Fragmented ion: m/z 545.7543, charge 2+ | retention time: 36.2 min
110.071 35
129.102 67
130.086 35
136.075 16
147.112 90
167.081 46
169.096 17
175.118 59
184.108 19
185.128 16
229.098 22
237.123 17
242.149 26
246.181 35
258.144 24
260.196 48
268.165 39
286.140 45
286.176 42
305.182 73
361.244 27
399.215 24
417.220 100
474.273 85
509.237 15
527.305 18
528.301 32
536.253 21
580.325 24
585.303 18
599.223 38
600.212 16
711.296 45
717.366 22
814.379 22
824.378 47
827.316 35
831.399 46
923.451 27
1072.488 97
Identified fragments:
| m/z | ion |
|---|---|
| 147.112 | y1 |
| 246.181 | y2 |
| 474.273 | y4 |
| 831.399 | y7 |
| 129.102 | y1-H2O |
| 130.086 | y1-NH3 |
| 585.303 | y5-H2O |
| 814.379 | y7-NH3 |
| 599.223 | b5-H2O |
| 600.212 | b5-NH3 |
| 827.316 | b7-H2O |
Candidate: QMNNEPMVK
Conf.: 99%
Elemental formula: C44H75N13O15S2; Intensity explained: 32%; Cleavages seen: 4 of 8; Measured neutral mass: 1089.494 Da; Specificity: one end was not made by the enzyme; Stretches of unproven order: Q1-M2, N3-E5, P6-M7

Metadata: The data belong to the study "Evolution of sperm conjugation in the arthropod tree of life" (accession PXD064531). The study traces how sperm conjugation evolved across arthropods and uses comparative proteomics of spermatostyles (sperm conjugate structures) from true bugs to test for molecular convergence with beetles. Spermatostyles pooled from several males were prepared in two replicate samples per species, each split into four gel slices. The sample: organism: Cuerna striata; material: spermatostyles (pooled from several males); extract: SDS-PAGE gel slice, in-gel tryptic digest; fraction: gel slice 4. Enzyme used for proteolysis: trypsin. These spectra were measured on Orbitrap Fusion Lumos.